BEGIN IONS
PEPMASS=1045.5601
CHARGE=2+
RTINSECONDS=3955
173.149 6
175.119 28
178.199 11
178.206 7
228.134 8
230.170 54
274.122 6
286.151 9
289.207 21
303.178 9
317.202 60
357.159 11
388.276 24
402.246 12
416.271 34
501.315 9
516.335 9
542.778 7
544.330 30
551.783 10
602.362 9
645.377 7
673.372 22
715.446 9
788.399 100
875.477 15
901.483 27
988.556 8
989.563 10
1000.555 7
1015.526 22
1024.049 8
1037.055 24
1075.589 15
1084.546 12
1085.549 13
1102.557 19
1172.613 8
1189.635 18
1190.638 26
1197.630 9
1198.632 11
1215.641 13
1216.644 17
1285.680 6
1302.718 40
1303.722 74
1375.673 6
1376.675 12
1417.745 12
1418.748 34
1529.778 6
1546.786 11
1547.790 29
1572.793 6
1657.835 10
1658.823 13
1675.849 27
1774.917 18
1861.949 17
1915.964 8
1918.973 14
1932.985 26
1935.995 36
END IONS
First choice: [+229.1629]-SVQEDINSLC[+57.0215]LTVVQR
Confidence in the match: 99%
Modified residues: a TMT 6/10/11-plex tag on the N-terminus and carbamidomethylation on C10; Theoretical neutral mass: 2089.1040 Da; Precursor mass error: +0.8 ppm; Share of listed intensity explained: 67%; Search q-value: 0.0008
Peak labels: 175.12 [y1] | 228.13 [internal-VQ] | 230.17 [whole tag] | 274.12 [internal-LC[+57.0215]] | 286.15 [y2-NH3] | 289.21 [a1] | 303.18 [y2] | 317.20 [b1] | 388.28 [a2] | 402.25 [y3] | 416.27 [b2] | 501.32 [y4] | 516.34 [a3] | 544.33 [b3] | 602.36 [y5] | 645.38 [a4] | 673.37 [b4] | 715.45 [y6] | 788.40 [b5] | 875.48 [y7] | 901.48 [b6] | 988.56 [y8] | 989.56 [y8 isotope] | 1015.53 [b7] | 1037.06 [p-NH3²⁺] | 1075.59 [y9] | 1084.55 [b8-H2O] | 1085.55 [b8-H2O isotope] | 1102.56 [b8] | 1172.61 [y10-NH3] | 1189.64 [y10] | 1190.64 [y10 isotope] | 1197.63 [b9-H2O] | 1198.63 [b9-H2O isotope] | 1215.64 [b9] | 1216.64 [b9 isotope] | 1302.72 [y11] | 1375.67 [b10] | 1417.75 [y12] | 1546.79 [y13] | 1657.84 [y14-NH3]

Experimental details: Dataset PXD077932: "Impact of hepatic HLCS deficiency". Material from Mus musculus was analysed. Conditions of this sample: run type: fraction series; material: liver; genotype: Hlcs floxed; time: 24 h fasted; tmt mix: eGFP-injected control and iCre-injected Hlcs liver knockout; fraction: 13. Protease for the digest: trypsin. MS2 spectra: HCD, acquired on Orbitrap Fusion Lumos.